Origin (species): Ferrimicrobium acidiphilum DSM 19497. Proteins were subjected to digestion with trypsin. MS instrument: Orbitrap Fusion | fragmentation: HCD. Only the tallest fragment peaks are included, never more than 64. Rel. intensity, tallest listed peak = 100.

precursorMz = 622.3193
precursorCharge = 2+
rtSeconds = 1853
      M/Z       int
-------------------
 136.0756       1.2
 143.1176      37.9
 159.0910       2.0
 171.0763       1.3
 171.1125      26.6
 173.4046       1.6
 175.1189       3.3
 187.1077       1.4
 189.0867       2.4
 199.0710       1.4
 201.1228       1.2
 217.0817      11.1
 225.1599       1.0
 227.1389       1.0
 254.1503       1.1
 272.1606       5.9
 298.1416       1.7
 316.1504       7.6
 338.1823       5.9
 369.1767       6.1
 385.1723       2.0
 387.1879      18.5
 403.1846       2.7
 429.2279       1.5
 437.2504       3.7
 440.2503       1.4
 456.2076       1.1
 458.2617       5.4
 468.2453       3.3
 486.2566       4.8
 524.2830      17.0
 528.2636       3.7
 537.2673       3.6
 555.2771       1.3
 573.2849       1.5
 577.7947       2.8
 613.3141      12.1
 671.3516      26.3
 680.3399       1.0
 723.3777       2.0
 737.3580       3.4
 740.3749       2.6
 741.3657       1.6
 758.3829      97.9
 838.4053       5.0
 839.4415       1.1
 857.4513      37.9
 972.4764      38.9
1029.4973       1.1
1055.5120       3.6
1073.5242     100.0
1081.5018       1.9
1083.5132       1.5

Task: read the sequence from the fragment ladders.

In neutral form, the 2+ precursor at m/z 622.3193 has a mass of 1242.624 Da.

y series, read from the C-terminus, starting from water plus a proton (19.018):
y1 175.1189: +156.1011 = R
y2 338.1823: +163.0634 = Y
y3 437.2504: +99.0681 = V
y4 524.2830: +87.0326 = S
y5 671.3516: +147.0686 = F
y6 758.3829: +87.0313 = S
y7 857.4513: +99.0684 = V
y8 972.4764: +115.0251 = D
y9 1073.5242: +101.0478 = T
Between the last y ion and the whole peptide (MH+): 170.11 = a gap that could be A + V, or G + L/I

b ions read from the N-terminal end; the starting point is a proton (1.007):
b2 171.1125: +170.1052 = a gap that could be A + V, or G + L/I
b3 272.1606: +101.0481 = T
b4 387.1879: +115.0273 = D
b5 486.2566: +99.0687 = V
b6 573.2849: +87.0283 = S

Partial sequence: (170.1052 Da)TDVSFSVYR.

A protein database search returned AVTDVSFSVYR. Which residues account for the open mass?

170.1052 Da is AV, whose residues add up to 170.106.
Peptide mass: 1242.624 Da (calculated).

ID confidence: 99%
Peak identities: 136.0756 is imm. Y, 143.1176 is a2, 171.1125 is b2, 175.1189 is y1, 187.1077 is internal VS, 189.0867 is internal TD-CO, 199.0710 is internal TD-H2O, 201.1228 is internal VT, 217.0817 is internal TD, 254.1503 is b3-H2O, 272.1606 is b3, 298.1416 is internal VTD-H2O, 316.1504 is internal VTD, 338.1823 is y2, 369.1767 is b4-H2O, 387.1879 is b4, 403.1846 is internal TDVS, 429.2279 is y7^2+, 437.2504 is y3, 458.2617 is a5, 468.2453 is b5-H2O, 486.2566 is b5, 524.2830 is y4, 528.2636 is y9-H2O^2+, 537.2673 is y9^2+, 555.2771 is b6-H2O, 573.2849 is b6, 577.7947 is y10-H2O^2+, 613.3141 is p-H2O^2+, 671.3516 is y5, 740.3749 is y6-H2O, 758.3829 is y6, 839.4415 is y7-H2O, 857.4513 is y7, 972.4764 is y8, 1055.5120 is y9-H2O, 1073.5242 is y9
Probable co-eluting peptide: YGWTGSFAEAR (2+, m/z 622.79): 680.3399 is y6, 737.3580 is y7, 838.4053 is y8, 1081.5018 is y10